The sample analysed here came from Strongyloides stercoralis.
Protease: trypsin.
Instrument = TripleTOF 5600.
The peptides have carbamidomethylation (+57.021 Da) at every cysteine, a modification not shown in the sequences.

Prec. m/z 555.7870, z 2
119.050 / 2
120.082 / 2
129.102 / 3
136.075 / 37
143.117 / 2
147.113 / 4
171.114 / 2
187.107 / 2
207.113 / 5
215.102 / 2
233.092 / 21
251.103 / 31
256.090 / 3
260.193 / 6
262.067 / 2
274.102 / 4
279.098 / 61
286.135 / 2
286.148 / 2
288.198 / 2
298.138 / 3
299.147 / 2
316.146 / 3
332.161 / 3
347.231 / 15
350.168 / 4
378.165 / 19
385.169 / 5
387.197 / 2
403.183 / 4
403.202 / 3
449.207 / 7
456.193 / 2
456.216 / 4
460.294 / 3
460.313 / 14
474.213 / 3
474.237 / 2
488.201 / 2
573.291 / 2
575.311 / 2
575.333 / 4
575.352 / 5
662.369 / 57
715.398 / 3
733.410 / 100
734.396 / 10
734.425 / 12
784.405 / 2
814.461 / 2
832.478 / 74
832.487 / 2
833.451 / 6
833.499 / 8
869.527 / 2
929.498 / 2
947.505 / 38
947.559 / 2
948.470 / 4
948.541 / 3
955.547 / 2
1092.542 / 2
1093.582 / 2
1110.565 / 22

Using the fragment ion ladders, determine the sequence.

The precursor, m/z 555.7870 with charge state 2+, has neutral mass 1109.559 Da.

y ions, from the C-terminus, starting at water plus a proton (19.018):
y1 147.113: +128.095 = K
y2 260.193: +113.080 = L/I
y3 347.231: +87.038 = S
y4 460.313: +113.082 = L/I
y5 575.333: +115.020 = D
y6 662.369: +87.036 = S
y7 733.410: +71.041 = A
y8 832.478: +99.068 = V
y9 947.505: +115.027 = D
Difference between MH+ and the last y ion: 163.06 = Y

b series, N-terminal end first, starting from the mass of a proton (1.007):
b2 279.098: +278.091 = possibly D + Y, or F + M, or M + M(+15.99) (order not shown)
b3 378.165: +99.067 = V
b4 449.207: +71.042 = A

Answer: the peptide is YDVASDLSLK, with calculated mass 1109.560 Da. The mass differences alone cannot distinguish L from I.

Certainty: 99%
Fragment assignments: 129.10 y1-H2O; 136.08 Y immonium; 143.12 int(VA-CO); 147.11 y1; 171.11 int(VA); 187.11 int(DV-CO); 215.10 int(DV); 251.10 a2; 260.19 y2; 274.10 int(ASD); 279.10 b2; 347.23 y3; 350.17 a3; 378.17 b3; 403.18 int(SDLS); 449.21 b4; 460.31 y4; 575.33 y5; 662.37 y6; 715.40 y7-H2O; 733.41 y7; 814.46 y8-H2O; 832.48 y8; 929.50 y9-H2O; 947.51 y9; 1110.57 prec